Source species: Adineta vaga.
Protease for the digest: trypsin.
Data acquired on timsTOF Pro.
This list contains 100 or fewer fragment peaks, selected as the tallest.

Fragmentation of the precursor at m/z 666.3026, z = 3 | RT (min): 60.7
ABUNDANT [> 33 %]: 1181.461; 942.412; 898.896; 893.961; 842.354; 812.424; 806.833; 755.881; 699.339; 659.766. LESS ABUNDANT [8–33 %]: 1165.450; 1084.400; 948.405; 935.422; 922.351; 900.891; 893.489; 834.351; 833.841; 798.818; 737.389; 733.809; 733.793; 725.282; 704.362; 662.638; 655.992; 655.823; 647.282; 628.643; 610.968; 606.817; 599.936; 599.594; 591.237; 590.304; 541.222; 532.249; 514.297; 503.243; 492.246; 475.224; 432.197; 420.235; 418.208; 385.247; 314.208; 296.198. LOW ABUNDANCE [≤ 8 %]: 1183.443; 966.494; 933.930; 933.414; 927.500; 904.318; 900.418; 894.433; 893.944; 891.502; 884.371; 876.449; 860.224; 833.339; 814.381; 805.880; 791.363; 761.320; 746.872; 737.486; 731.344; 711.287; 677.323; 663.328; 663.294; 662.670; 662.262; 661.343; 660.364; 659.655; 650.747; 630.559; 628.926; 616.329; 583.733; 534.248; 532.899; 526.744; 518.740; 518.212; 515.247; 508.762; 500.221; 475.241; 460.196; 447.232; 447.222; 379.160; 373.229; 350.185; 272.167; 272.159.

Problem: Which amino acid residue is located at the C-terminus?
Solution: R, arginine.

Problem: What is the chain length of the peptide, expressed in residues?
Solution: It contains 18 residues.

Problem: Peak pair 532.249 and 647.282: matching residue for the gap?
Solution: The difference is 115.033, which corresponds to aspartate (D), residue mass 115.027.

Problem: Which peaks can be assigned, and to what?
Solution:
y4	418.208
y5 +G	475.224
y6 +G	532.249
y7 +D	647.282
y8 +N	761.320
y11 +PYC(+57.02)	1181.461
y11++	591.237
y12++ +H	659.766
y14++ +FF	806.833
y15++ +A	842.354
y16++ +I	898.896
y17++ +S	942.412
b3 +LSI	314.208
b4 +A	385.247
y9-NH3	904.318
y15-H2O++	833.339
y15-NH3++	833.841
y17-H2O++	933.414
b3-H2O	296.198
b5-H2O	514.297
internal-SIA	272.159
internal-AFFH	503.243

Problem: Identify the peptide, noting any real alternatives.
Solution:
#1 LSIAFFHPYC(+57.02)NDGGGGER (almost certain, 99%)

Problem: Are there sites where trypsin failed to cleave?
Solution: It has none.

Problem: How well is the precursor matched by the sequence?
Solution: Referenced to the computed m/z of 666.3039, the error is -1.9 ppm.

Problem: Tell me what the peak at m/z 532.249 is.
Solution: The ion y6 accounts for m/z 532.249: the last 6 residues (GGGGER), charge 1+.

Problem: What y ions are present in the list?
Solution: y4, y5, y6, y7, y8, y11, y12, y14, y15, y16 and y17.